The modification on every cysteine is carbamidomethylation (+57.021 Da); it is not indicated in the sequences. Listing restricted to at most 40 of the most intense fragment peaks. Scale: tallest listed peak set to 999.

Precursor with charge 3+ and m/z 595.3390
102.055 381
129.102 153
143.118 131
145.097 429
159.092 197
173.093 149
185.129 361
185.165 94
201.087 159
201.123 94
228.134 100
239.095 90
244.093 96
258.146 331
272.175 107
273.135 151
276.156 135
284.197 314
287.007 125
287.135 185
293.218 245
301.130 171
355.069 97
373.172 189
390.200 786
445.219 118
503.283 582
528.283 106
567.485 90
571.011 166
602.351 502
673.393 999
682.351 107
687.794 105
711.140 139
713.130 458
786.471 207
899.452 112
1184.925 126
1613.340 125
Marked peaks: 276.156 is y2, 390.200 is y3, 503.283 is y4, 602.351 is y5, 673.393 is y6, 786.471 is y7, 173.093 is b2, 287.135 is b3, 899.452 is b8, 129.102 is y1-H2O, 258.146 is y2-H2O, 373.172 is y3-NH3, 682.351 is b6-NH3, 145.097 is a2, 185.129 is int LA, 201.087 is int AE, 228.134 is int LN, 244.093 is int NE, 273.135 is int NW-CO, 284.197 is int VLA, 301.130 is int NW, 102.055 is imm. E, 159.092 is imm. W
ID: TANWILAEVLAVLNEK - high, 99%
Mods: none
Chemical formula: C82H134N20O24
Calculated monoisotopic mass: 1782.9880 Da
Precursor error: +4.0 ppm
Share of listed intensity explained: 74%
Backbone bonds with an ion: 9 of 15
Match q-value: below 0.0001
Source protein: Aspartyl/glutamyl-tRNA(Asn/Gln) amidotransferase subunit B (gatB, A0A0B7GYJ2)
Measured neutral mass: 1782.995 Da

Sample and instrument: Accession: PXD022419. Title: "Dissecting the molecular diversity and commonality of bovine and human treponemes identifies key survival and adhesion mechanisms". The sample: material: cell pellet. Digestion: trypsin. The instrument in this experiment was Q Exactive.